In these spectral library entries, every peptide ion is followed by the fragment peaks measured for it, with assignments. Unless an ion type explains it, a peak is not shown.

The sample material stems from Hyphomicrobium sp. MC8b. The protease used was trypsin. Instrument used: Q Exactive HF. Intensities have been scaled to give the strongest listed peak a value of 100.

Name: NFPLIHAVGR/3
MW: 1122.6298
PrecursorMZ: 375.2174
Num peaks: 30
86.097 38 imm. L/I
87.056 9 a1
110.071 38 imm. H
112.087 7 imm. R-NH3
120.081 100 imm. F
158.092 7 y1-NH3
175.119 21 y1
181.108 3 internal-HA-CO
183.149 47 internal-PL-CO
209.103 15 internal-HA
211.144 31 internal-PL
215.113 5 y2-NH3
223.155 3 internal-IH-CO
232.140 8 y2
234.124 37 a2
245.094 2 b2-NH3
251.151 12 internal-IH
270.156 48 y5^2
308.169 3 internal-HAV
322.187 7 internal-IHA
324.228 2 internal-PLI
326.697 9 y6^2
331.209 16 y3
364.231 5 internal-LIH
402.246 53 y4
431.763 5 y8^2
522.283 3 y5-NH3
539.305 44 y5
652.388 24 y6
765.473 9 y7
Reliability: confident, 99%